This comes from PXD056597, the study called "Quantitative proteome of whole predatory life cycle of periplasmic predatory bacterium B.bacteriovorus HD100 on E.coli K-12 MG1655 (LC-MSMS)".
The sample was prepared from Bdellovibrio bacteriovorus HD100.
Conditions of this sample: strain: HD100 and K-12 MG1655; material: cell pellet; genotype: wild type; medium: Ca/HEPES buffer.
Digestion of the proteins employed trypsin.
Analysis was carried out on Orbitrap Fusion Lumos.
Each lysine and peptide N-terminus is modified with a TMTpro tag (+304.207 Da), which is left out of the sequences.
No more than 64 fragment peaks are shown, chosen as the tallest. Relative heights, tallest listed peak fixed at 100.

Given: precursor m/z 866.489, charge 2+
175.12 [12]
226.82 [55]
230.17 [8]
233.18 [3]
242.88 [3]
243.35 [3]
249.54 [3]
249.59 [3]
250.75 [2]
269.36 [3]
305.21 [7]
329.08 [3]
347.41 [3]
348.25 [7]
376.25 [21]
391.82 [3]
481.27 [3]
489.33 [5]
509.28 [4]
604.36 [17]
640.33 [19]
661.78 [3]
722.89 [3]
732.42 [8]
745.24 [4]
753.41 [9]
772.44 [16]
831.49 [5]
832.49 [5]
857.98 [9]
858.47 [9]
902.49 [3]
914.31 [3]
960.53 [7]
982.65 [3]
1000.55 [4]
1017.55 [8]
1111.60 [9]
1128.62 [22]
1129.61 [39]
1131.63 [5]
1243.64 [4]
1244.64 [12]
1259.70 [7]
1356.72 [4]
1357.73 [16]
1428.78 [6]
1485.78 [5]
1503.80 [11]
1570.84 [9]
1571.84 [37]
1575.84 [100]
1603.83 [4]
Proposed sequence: ALDQVEGLQWIR (confidence 99%)
Modifications: only the fixed ones
Intensity explained: 30%
Bonds covered: 8 of 11
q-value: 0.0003
Protein match: Ribosomal protein uS12 methylthiotransferase RimO (rimO, Q6MGT1)
Precursor neutral mass: 1730.963 Da
Identified fragments: 175.12 (y1), 305.21 (whole tag), 348.25 (a1), 376.25 (b1), 489.33 (b2), 604.36 (b3), 732.42 (b4), 772.44 (y6), 831.49 (b5), 832.49 (b5 13C), 857.98 (p-NH3(2+)), 960.53 (b6), 1000.55 (y8), 1017.55 (b7), 1111.60 (y9-NH3), 1128.62 (y9), 1243.64 (y10), 1356.72 (y11)